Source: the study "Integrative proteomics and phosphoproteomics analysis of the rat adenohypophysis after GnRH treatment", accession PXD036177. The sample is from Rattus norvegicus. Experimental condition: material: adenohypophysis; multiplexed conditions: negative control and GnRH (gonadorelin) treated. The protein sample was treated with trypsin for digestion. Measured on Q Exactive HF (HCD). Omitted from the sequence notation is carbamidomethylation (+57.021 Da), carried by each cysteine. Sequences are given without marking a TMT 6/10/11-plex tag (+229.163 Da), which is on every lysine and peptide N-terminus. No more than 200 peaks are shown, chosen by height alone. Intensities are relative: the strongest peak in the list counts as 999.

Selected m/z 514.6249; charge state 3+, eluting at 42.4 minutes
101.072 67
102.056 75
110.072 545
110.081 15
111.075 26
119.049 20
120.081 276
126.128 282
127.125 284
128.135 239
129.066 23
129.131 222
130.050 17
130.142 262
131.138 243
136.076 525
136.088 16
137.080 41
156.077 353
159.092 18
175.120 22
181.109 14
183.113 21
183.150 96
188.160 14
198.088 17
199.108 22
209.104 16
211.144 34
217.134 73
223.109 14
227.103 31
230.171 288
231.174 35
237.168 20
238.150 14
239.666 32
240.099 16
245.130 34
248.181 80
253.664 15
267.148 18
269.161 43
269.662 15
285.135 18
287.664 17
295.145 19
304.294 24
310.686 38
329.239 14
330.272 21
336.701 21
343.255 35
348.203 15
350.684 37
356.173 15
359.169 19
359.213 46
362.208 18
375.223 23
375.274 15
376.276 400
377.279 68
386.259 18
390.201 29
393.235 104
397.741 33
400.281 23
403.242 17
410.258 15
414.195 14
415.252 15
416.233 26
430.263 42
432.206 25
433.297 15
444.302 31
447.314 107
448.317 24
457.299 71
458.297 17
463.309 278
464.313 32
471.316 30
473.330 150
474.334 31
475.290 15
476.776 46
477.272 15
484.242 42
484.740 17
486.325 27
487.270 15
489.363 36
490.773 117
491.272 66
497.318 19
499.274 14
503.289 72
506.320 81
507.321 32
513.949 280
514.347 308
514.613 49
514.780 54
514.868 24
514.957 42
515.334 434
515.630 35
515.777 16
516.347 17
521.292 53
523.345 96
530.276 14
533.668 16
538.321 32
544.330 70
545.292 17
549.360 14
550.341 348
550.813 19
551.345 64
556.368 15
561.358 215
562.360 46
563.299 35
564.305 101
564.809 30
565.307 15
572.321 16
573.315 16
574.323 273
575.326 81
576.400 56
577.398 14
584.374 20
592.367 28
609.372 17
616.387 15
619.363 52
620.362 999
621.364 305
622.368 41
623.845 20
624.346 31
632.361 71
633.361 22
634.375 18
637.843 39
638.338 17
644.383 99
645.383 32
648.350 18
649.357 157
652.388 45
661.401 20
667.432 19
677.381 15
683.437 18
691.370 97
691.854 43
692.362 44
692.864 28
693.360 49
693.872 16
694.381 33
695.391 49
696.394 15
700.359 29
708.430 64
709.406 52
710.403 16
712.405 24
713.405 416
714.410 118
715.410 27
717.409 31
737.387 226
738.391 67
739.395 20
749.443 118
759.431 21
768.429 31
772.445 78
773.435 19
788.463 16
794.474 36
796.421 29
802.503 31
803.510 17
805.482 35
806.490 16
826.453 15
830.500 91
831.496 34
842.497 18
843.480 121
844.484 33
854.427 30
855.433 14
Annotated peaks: 136.076 immonium Y; 376.276 y1; 230.171 cleaved tag; 127.125 reporter; 126.128 reporter; 120.081 immonium F; 574.323 b3; 130.142 reporter; 131.138 reporter; 128.135 reporter; 737.387 b4; 129.131 reporter; 561.358 y3; 447.314 y2; 575.326 b3 isotope; 503.289 b2; 544.330 y3-NH3; 377.279 y1 isotope; 738.391 b4 isotope; 708.430 y4; 562.360 y3 isotope; 137.080 immonium Y isotope; 231.174 cleaved tag isotope; 805.482 y5; 390.201 b1; 448.317 y2 isotope; 739.395 b4 2nd isotope; 362.208 a1; 403.242 y5 2+; 806.490 y5 isotope; 475.290 a2
Top candidate: CIAYPFNAK (0.99)
Cleavages seen: 8 of 8 | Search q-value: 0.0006 | Precursor neutral mass: 1540.853 Da | Order not shown by the fragments: none